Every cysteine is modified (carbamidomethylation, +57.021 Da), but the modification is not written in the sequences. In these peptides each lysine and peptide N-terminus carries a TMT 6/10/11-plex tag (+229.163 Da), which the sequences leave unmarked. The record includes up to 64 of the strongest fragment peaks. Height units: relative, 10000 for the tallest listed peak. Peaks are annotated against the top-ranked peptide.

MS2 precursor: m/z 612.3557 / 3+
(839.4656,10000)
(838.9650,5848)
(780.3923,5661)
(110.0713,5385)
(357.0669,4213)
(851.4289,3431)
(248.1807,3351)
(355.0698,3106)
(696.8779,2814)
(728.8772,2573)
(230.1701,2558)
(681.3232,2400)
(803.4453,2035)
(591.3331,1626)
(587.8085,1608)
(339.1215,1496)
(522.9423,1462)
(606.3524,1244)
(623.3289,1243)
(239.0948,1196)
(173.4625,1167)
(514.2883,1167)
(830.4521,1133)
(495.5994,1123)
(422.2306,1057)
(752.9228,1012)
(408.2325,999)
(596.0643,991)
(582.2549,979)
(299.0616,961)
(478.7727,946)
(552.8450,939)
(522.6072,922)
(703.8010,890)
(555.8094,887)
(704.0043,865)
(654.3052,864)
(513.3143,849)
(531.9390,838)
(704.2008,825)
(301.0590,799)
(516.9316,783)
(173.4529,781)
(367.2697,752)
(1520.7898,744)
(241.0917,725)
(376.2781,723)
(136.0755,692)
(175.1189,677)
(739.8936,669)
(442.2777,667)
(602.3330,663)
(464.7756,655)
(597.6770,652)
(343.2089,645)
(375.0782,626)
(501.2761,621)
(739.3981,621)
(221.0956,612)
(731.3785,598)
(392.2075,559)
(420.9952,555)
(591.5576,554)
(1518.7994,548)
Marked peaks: 230.1701 cleaved tag; 367.2697 y2++; 376.2781 y1; 552.8450 y5++; 602.3330 b4; 606.3524 precursor-H2O+++; 731.3785 b5; 752.9228 y9++
Best hit: TAAEENQEKK
Assignment confidence: 0.90
Not ruled out: none close
Modified residues: only the fixed ones
Chemical formula: C70[13C]12H138N17[15N]3O26
Calculated mass: 1834.0405 Da
Intensity explained: 9%
Bonds covered: 5 of 9
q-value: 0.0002
Protein: WASH complex subunit 4 (WASHC4, Q2M389)
Observed mass: 1834.045 Da
Residues whose order the peaks leave open: A2-E4, N6-E8

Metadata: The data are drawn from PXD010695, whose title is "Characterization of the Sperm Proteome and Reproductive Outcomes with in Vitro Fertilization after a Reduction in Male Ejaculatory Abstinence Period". Sample source (organism): Homo sapiens. The proteins had been digested by trypsin. The instrument was Orbitrap Fusion, and the fragmentation method was HCD.